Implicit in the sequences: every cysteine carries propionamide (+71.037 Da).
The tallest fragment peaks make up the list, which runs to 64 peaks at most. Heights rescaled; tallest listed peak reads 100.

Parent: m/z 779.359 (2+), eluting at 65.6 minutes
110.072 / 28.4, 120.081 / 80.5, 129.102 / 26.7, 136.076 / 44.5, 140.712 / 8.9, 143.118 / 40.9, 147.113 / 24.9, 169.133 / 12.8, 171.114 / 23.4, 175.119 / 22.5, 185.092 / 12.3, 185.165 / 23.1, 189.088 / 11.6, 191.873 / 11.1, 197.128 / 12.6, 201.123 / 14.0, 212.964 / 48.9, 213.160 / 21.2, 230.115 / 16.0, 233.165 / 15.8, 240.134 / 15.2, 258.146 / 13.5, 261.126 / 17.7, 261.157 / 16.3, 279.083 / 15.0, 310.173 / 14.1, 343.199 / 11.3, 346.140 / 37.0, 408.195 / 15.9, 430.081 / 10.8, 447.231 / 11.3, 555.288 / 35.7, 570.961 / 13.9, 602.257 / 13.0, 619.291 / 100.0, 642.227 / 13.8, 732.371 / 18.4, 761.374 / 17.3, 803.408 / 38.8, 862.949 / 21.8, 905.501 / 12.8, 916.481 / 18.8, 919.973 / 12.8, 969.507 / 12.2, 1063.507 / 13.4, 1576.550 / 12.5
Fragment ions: {"y5": 619.291, "imm(F)": 120.081, "y7": 803.408, "b3-H2O": 346.140, "y5-CH4SO": 555.288, "y1-H2O": 129.102, "y1": 147.113, "y8": 916.481, "y6": 732.371, "y2": 261.157, "y3": 408.195, "b5": 642.227, "y9": 1063.507, "y5-NH3": 602.257, "a2": 189.088}
Match: DTFMM(ox)IALPNM(ox)NK - 0.55; or DTFM(ox)MIALPNM(ox)NK - 0.40
The fragments leave the site open.
Taxon: Bos taurus
Precursor neutral mass: 1556.703 Da

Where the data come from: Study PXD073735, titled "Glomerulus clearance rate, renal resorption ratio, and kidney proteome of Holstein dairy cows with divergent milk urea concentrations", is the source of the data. Biological source: Bos taurus. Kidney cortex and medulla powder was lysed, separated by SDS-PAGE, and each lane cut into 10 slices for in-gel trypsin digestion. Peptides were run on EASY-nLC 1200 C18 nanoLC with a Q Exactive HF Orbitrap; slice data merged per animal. Proteolysis was carried out with trypsin. For these measurements the instrument was Q Exactive HF.